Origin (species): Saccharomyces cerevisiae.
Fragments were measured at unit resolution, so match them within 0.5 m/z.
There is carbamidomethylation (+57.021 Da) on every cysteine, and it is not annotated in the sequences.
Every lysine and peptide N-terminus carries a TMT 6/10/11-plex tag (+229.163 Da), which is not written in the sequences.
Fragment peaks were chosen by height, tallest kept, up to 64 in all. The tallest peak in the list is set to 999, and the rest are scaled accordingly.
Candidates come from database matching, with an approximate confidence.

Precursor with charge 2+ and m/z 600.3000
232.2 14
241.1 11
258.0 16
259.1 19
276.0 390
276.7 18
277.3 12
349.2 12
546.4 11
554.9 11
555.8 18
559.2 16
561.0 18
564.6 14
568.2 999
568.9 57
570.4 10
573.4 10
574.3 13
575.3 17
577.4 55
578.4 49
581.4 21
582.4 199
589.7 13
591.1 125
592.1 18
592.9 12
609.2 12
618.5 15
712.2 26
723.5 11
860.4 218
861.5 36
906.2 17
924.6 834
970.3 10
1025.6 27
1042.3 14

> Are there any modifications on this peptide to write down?
Reportable modification: yes; oxidation on M2.

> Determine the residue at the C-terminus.
R, that is, arginine.

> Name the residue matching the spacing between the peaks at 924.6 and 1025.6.
The match is threonine (T): gap 101.0, residue mass 101.0.

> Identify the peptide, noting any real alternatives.
FM[+15.9949]TSPDTR (prob. 95%)

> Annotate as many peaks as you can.
276.0,y2
712.2,b4
924.6,b6
1025.6,b7
591.1,p-H2O(2+)